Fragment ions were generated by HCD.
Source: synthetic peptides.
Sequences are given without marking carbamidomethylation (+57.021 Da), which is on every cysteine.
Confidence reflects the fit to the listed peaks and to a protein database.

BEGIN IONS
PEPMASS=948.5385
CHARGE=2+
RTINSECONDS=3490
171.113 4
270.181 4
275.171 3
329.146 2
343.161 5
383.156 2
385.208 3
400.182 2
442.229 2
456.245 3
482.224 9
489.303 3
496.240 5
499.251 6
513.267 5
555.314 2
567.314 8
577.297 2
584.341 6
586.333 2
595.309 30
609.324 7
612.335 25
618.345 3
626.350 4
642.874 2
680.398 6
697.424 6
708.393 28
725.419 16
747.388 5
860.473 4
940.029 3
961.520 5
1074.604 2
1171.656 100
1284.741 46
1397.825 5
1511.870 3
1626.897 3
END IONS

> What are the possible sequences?
#1 GLVDNILPLTLEETIQK, probability 0.99

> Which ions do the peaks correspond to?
{"b2": 171.11, "b3": 270.18, "y2": 275.17, "int. VDN": 329.15, "int. DNI": 343.16, "b4": 385.21, "int. LVDN": 442.23, "int. DNIL": 456.25, "b5-NH3": 482.22, "y4": 489.30, "b5": 499.25, "a6": 584.34, "y10(2+)": 586.33, "b6-NH3": 595.31, "b6": 612.34, "y5": 618.35, "y11(2+)": 642.87, "a7": 697.42, "b7-NH3": 708.39, "b7": 725.42, "y6": 747.39, "y7": 860.47, "precursor-NH3(2+)": 940.03, "y8": 961.52, "y9": 1074.60, "y10": 1171.66, "y11": 1284.74, "y12": 1397.83, "y13": 1511.87, "y14": 1626.90}

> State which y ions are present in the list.
y2, y4, y5, y6, y7, y8, y9, y10, y11, y12, y13 and y14.

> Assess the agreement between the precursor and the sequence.
Theoretical m/z 948.5380; mass error +0.5 ppm.